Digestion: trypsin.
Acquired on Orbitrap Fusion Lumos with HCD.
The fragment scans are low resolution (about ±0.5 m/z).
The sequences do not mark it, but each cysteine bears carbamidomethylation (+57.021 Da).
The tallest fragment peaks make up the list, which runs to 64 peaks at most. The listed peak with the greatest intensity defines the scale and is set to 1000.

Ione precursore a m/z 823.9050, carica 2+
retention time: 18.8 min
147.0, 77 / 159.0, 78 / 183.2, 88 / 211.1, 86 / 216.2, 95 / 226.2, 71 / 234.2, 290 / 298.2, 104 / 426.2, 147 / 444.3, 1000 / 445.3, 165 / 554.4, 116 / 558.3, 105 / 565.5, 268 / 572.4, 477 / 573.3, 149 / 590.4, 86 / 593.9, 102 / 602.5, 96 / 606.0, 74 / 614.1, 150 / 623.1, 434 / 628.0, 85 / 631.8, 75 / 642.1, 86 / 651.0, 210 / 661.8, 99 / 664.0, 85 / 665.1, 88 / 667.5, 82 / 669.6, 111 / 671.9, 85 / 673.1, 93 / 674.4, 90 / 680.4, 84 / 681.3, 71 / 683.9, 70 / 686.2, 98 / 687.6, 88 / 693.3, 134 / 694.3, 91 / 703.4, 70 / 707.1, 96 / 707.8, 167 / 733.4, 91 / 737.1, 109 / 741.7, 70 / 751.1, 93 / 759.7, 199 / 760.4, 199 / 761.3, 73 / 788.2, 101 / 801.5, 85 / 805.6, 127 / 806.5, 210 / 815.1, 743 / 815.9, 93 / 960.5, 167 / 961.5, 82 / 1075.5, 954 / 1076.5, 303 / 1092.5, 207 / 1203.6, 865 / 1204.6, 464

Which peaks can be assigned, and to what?
y1 +K 147.0, y2 +S 234.2, y4 +PL 444.3, y5 +K 572.4, y6 +D 687.6, y10++ 565.5, y11++ +D 623.1, y12++ +D 680.4, b2 +SA 159.0, b6 674.4, b9 +SAQ 960.5, b10 +D 1075.5, b11 +K 1203.6, b11++ 602.5, b12++ +P 651.0, b14++ +LS 751.1, y2-H2O 216.2, y5-H2O 554.4, a7 733.4, prec-H2O++ 815.1, y4 iso1 445.3, y5 iso1 573.3, b9 iso1 961.5, b10 iso1 1076.5, b11 iso1 1204.6

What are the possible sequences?
SAEDDRSAQDKPLSK (99%)

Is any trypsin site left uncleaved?
1, on the C-terminal side of R6.

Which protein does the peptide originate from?
C2 domain-containing protein (Tb07.28B13.500, Q57WH0), residues 740 to 754.